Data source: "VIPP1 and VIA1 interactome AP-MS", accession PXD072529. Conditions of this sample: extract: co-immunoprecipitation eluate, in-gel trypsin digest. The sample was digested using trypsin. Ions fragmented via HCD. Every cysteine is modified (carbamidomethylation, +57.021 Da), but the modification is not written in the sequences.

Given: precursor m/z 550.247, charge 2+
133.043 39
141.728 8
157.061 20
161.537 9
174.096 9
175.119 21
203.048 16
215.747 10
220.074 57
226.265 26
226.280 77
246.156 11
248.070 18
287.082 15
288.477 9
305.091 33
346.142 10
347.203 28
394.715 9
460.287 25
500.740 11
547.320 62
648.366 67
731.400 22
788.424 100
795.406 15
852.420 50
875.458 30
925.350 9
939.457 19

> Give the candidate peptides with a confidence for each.
* CSGM[+15.9949]TSLTAR: almost certain, 99%

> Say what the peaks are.
y1 175.119, y2 246.156, y3 347.203, y4 460.287, y5 547.320, y6 648.366, y7 795.406, y8 852.420, y9 939.457, b2 248.070, b3 305.091, y7-CH4SO 731.400, y8-CH4SO 788.424, y9-CH4SO 875.458, b3-H2O 287.082, a1 133.043, a2 220.074

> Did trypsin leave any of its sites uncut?
There are none.

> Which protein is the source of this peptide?
TROVE domain-containing protein (CHLRE_17g726850v5, A0A2K3CQP7, Chlamydomonas reinhardtii), residues 650 to 659; number of other genes with the same peptide: 1.

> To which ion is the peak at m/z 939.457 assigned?
m/z: 939.457 | Ion: y9 | Description: the last 9 residues (SGMTSLTAR), charge 1+

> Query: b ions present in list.
b2 and b3.